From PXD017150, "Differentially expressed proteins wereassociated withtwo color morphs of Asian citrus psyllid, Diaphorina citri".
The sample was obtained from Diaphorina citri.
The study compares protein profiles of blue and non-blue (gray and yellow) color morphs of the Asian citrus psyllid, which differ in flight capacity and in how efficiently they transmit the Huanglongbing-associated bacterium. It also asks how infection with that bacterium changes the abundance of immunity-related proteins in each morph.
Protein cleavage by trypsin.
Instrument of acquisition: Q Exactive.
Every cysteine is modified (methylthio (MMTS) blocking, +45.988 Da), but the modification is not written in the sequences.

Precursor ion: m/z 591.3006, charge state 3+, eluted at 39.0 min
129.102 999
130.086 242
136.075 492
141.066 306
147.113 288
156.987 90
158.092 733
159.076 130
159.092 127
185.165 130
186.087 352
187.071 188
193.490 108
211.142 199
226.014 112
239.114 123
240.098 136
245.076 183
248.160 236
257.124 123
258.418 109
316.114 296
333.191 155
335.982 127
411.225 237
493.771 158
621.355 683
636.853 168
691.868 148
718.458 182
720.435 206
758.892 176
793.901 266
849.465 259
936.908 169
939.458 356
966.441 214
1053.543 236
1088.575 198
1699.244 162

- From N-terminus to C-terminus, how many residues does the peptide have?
  Number of residues: 16.

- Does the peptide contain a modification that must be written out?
  No, there is none to report.

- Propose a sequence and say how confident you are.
    NAADEIATHEVPLYTK 99%

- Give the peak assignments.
  147.11: y1; 248.16: y2; 411.23: y3; 621.36: y5; 720.44: y6; 849.47: y7; 493.77: y8^2; 793.90: y14^2; 186.09: b2; 257.12: b3; 129.10: y1-18; 130.09: y1-17; 691.87: y12-18^2; 239.11: b3-18; 240.10: b3-17; 158.09: a2; 159.08: internal AD-28; 187.07: internal AD; 211.14: internal PL; 245.08: internal DE; 316.11: internal ADE; 136.08: Imm-Y

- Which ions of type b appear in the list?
  b2 and b3.

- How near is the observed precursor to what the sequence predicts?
  m/z (calc) = 591.3002; error = +0.6 ppm.

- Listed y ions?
  y1, y2, y3, y5, y6, y7, y8 and y14.